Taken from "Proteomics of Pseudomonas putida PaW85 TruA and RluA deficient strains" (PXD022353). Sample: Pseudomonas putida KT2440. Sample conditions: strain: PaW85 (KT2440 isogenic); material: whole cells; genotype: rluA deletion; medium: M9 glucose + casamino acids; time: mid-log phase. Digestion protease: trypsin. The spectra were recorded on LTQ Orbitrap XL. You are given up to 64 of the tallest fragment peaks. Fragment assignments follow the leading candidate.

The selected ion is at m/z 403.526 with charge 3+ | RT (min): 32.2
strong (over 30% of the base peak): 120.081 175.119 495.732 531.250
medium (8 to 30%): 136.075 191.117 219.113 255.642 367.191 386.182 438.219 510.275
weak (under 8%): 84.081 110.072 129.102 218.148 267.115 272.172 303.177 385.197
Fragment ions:
| m/z | ion |
|---|---|
| 120.081 | imm(F) |
| 175.119 | y1 |
| 191.117 | a2 |
| 219.113 | b2 |
| 303.177 | y2 |
| 438.219 | y7^2+ |
| 495.732 | y8^2+ |
| 531.250 | y9^2+ |
Peptide call: FADASEREQR
ID confidence: confident
Alternatives: -
Modified residues: none | Calculated mass: 1207.5582 Da | Explained intensity: 78% | Backbone bonds with an ion: 5 of 9 | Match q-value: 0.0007 | Source protein: Co-chaperone protein HscB homolog (hscB, Q88PK5) | Species: Pseudomonas putida | Residues the ladder does not order: A4-E8